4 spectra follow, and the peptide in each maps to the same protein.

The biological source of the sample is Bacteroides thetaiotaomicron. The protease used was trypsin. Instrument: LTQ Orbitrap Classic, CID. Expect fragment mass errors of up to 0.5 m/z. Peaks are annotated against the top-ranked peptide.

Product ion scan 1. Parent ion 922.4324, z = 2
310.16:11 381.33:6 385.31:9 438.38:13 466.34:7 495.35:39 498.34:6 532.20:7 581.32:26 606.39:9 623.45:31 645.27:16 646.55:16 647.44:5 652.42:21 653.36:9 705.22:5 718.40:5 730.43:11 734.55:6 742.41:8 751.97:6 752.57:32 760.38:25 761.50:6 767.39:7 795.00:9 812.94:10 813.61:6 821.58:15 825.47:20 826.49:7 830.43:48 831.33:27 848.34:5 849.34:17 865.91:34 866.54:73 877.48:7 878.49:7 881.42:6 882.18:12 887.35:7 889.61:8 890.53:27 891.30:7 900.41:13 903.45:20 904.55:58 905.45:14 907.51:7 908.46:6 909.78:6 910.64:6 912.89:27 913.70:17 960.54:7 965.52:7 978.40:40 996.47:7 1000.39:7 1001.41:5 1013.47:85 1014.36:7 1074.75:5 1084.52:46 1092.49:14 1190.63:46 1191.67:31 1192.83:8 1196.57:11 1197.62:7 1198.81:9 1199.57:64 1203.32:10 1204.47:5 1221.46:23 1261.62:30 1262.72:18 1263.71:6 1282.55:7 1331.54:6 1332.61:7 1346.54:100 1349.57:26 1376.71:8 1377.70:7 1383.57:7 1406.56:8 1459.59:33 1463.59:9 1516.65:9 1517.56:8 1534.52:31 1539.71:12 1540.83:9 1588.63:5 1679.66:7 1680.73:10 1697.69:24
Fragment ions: 310.16 -> y2 +YK, 381.33 -> y3 +A, 438.38 -> y4 +G, 495.35 -> y5 +G, 623.45 -> y6 +Q, 866.54 -> y8 +NE, 1013.47 -> y9 +F, 1084.52 -> y10 +A, 1199.57 -> y11 +D, 1346.54 -> y12 +M(+15.99), 1459.59 -> y13 +I, 730.43 -> y13++, 1588.63 -> y14 +E, 795.00 -> y14++, 830.43 -> y15++ +A, 865.91 -> y16++ +A, 385.31 -> b4, 498.34 -> b5 +I, 645.27 -> b6 +M(+15.99), 760.38 -> b7 +D, 978.40 -> b9 +AF, 1092.49 -> b10 +N, 1221.46 -> b11 +E, 1349.57 -> b12 +Q, 1406.56 -> b13 +G, 1463.59 -> b14 +G, 1534.52 -> b15 +A, 1697.69 -> b16 +Y, 848.34 -> y8-H2O, 849.34 -> y8-NH3, 996.47 -> y9-NH3, 742.41 -> b7-H2O, 960.54 -> b9-H2O, 1331.54 -> b12-H2O, 1332.61 -> b12-NH3, 1516.65 -> b15-H2O, 1679.66 -> b16-H2O, 1680.73 -> b16-NH3, 761.50 -> b7 iso1, 1014.36 -> y9 iso1
First choice: LAAEIM(+15.99)DAFNEQGGAYK
Estimated probability: 0.99
Other candidates: none close

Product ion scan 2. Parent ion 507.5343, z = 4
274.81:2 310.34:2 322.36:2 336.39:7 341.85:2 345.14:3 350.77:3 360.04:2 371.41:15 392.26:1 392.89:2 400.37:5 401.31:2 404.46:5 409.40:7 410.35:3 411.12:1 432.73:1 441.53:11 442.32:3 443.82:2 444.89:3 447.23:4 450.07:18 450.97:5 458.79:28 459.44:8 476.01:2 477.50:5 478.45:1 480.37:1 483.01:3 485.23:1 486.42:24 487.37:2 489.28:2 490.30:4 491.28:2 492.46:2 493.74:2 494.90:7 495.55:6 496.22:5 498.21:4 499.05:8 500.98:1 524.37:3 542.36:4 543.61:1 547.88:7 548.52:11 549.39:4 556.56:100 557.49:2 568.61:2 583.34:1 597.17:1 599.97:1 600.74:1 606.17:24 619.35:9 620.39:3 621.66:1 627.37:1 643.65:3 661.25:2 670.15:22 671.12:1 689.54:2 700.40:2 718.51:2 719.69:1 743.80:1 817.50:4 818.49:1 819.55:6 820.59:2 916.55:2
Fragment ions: 556.56 -> y9++, 371.41 -> y9+++, 606.17 -> y10++ +V, 542.36 -> b6, 817.50 -> b8 +FQ, 916.55 -> b9 +V, 458.79 -> b9++, 670.15 -> y11++ or b13-H2O++, 818.49 -> b8 iso1
First choice: RVGGATFQVPTEIRPDRK
Estimated probability: 0.99
Other candidates: none close

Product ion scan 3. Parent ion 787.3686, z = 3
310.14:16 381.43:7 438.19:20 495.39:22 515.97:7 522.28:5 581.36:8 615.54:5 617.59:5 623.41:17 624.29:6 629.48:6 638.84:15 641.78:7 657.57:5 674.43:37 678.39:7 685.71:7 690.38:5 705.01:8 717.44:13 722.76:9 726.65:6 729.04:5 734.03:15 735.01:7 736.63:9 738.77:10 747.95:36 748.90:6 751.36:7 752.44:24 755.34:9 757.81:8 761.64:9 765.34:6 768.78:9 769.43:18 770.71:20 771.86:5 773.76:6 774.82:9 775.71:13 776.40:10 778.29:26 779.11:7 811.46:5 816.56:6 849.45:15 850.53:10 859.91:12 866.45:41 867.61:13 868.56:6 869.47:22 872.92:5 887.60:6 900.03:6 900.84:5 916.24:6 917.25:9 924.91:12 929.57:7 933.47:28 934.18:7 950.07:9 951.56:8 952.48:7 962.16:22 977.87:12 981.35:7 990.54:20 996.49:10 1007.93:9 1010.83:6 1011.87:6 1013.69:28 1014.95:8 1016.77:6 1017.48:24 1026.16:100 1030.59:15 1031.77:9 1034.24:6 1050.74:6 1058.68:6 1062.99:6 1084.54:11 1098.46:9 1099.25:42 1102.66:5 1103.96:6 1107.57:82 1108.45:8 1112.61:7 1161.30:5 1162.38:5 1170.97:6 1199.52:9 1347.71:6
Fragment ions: 310.14 -> y2 +YK, 381.43 -> y3 +A, 438.19 -> y4 +G, 495.39 -> y5 +G, 623.41 -> y6 +Q, 752.44 -> y7 +E, 866.45 -> y8 +N, 1084.54 -> y10 +AF, 1199.52 -> y11 +D, 722.76 -> y13++ +IM, 717.44 -> b7, 1030.59 -> b10 +AEI, 581.36 -> b11++ +M, 638.84 -> b12++ +D, 1347.71 -> b13 +A, 674.43 -> b13++, 747.95 -> b14++ +F, 869.47 -> b16++ +NE, 933.47 -> b17++ +Q, 962.16 -> b18++ +G, 990.54 -> b19++ +G, 1026.16 -> b20++ +A, 1107.57 -> b21++ +Y, 996.49 -> y9-NH3, 624.29 -> y6 iso1, 867.61 -> y8 iso1, 1031.77 -> b10 iso1
First choice: SMADKLAAEIMDAFNEQGGAYK
Estimated probability: 0.99
Other candidates: none close

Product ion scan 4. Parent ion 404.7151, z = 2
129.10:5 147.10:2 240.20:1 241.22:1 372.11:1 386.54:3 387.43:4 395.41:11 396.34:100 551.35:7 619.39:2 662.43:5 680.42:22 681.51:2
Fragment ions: 147.10 -> y1 +K, 551.35 -> y5, 680.42 -> y6 +E, 129.10 -> y1-H2O, 240.20 -> b2-H2O, 241.22 -> b2-NH3, 395.41 -> p-H2O++, 681.51 -> y6 iso1
First choice: KESVSMK
Estimated probability: 0.99
Other candidates: none close

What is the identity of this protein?
Small ribosomal subunit protein uS7 (rpsG, Q8A473).

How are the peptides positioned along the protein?
RVGGATFQVPTEIRPDRK (81-98), KESVSMK (98-104), SMADKLAAEIMDAFNEQGGAYK (117-138), LAAEIMDAFNEQGGAYK (122-138).

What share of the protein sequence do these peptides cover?
46 of 158 residues; coverage 29%.